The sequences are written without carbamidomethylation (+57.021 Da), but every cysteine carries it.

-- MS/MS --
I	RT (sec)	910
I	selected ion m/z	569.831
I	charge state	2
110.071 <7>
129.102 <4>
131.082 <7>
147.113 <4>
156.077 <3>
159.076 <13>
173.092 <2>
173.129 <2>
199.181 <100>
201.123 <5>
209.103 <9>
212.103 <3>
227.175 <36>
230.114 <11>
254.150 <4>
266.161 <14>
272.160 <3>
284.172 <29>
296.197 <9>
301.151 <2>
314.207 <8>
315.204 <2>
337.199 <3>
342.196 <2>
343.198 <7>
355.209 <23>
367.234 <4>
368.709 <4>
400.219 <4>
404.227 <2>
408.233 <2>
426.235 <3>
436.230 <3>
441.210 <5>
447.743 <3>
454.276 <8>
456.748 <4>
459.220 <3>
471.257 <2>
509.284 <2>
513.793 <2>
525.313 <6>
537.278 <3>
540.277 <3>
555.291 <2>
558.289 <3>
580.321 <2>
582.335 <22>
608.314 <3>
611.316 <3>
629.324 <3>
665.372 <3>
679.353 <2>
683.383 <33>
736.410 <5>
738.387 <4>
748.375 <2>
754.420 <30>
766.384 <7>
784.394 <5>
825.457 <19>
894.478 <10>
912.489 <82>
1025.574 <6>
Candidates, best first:
1) LLSAATGAVAHK (0.99)
Modifications: none
Theoretical neutral mass: 1137.6506 Da
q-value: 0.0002
Measured neutral mass: 1137.647 Da
Identified fragments: 147.113 is y1 | 284.172 is y2 | 355.209 is y3 | 454.276 is y4 | 525.313 is y5 | 582.335 is y6 | 683.383 is y7 | 342.196 is y7 2+ | 754.420 is y8 | 825.457 is y9 | 912.489 is y10 | 456.748 is y10 2+ | 1025.574 is y11 | 227.175 is b2 | 314.207 is b3 | 129.102 is y1-H2O | 266.161 is y2-H2O | 337.199 is y3-H2O | 665.372 is y7-H2O | 736.410 is y8-H2O | 368.709 is y8-H2O 2+ | 404.227 is y9-H2O 2+ | 894.478 is y10-H2O | 447.743 is y10-H2O 2+ | 296.197 is b3-H2O | 367.234 is b4-H2O | 199.181 is a2 | 131.082 is int(SA-CO) | 159.076 is int(SA) | 173.092 is int(AT) | 173.129 is int(LS-CO) | 201.123 is int(LS) | 209.103 is int(AH) | 212.103 is int(SAA-H2O) | 230.114 is int(SAA) | 254.150 is int(LSA-H2O) | 272.160 is int(LSA) | 301.151 is int(AATG) | 343.198 is int(LSAA) | 110.071 is Imm-H

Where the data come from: The peptides result from digestion with trypsin. What were the spectra measured on? Q Exactive.